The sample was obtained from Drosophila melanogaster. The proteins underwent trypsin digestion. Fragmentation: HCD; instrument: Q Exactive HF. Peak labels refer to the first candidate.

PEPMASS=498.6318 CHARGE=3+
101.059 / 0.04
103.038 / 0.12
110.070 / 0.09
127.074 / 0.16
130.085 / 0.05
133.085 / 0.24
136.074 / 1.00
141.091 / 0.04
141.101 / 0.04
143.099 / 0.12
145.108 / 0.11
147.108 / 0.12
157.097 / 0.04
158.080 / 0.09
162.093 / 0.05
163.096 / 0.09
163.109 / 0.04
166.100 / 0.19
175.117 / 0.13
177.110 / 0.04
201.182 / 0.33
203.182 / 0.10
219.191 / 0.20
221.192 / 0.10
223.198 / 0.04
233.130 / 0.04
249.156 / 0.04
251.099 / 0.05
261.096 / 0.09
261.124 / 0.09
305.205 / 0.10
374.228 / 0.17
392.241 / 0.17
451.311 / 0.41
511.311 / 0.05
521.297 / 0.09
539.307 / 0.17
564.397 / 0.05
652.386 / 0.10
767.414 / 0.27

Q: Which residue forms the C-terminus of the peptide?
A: K, lysine.

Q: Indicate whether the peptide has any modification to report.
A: Yes. The peptide carries the following: an iTRAQ 8-plex tag on the N-terminus and an iTRAQ 8-plex tag on K7.

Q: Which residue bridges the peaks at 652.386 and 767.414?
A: Here the gap is 115.028, a match for aspartate (D) with its residue mass of 115.027.

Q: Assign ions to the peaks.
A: 136.074 (immonium Y), 392.241 (b1), 451.311 (y1), 511.311 (a2), 521.297 (b2-H2O), 539.307 (b2), 564.397 (y2), 652.386 (b3), 767.414 (b4)

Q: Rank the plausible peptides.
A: (+304.21)-SFIDYLK(+304.21) (0.99)